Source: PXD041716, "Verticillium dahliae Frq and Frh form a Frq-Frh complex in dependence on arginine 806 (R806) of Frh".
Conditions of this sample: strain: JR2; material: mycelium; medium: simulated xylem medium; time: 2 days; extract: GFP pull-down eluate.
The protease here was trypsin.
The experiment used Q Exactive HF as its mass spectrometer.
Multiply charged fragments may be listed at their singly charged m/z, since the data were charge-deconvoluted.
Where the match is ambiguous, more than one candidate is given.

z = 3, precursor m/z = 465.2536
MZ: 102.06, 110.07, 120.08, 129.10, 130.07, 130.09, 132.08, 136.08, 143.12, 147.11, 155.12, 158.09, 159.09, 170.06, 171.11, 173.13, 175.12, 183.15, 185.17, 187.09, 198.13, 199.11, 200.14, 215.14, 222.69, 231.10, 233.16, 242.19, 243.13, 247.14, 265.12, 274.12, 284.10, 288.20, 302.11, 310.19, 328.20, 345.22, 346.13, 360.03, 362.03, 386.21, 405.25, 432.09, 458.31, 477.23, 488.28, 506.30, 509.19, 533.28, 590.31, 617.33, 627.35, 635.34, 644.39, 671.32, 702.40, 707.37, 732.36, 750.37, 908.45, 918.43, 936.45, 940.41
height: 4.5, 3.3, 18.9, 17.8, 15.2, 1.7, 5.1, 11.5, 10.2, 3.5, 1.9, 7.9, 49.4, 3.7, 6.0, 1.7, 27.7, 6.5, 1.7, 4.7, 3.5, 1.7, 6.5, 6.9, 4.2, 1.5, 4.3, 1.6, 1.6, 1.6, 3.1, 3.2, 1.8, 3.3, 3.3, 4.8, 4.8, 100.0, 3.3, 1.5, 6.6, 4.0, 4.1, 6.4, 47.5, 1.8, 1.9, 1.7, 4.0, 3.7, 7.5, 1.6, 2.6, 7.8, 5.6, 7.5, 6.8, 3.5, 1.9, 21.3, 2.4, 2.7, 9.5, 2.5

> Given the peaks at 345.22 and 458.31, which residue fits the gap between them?
The gap comes to 113.09. The residue that fits is leucine or isoleucine (L/I), residue mass 113.08.

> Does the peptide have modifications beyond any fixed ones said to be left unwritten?
No, there is none to report.

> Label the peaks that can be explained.
m/z 102.06: imm. E
m/z 136.08: imm. Y
m/z 143.12: IG-CO internal
m/z 158.09: y1-NH3
m/z 159.09: imm. W
m/z 171.11: IG internal
m/z 175.12: y1
m/z 231.10: TE internal
m/z 242.19: b2
m/z 265.12: YT internal
m/z 274.12: DW-CO internal
m/z 288.20: y2
m/z 302.11: DW internal
m/z 328.20: y3-NH3
m/z 345.22: y3
m/z 346.13: TED internal
m/z 405.25: b3
m/z 458.31: y4
m/z 488.28: b4-H2O
m/z 506.30: b4
m/z 509.19: YTED internal
m/z 617.33: b5-H2O
m/z 635.34: b5
m/z 644.39: y5
m/z 732.36: b6-H2O
m/z 750.37: b6
m/z 908.45: a7
m/z 936.45: b7

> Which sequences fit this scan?
KLYTEDWIGLR
Est. probability: 0.99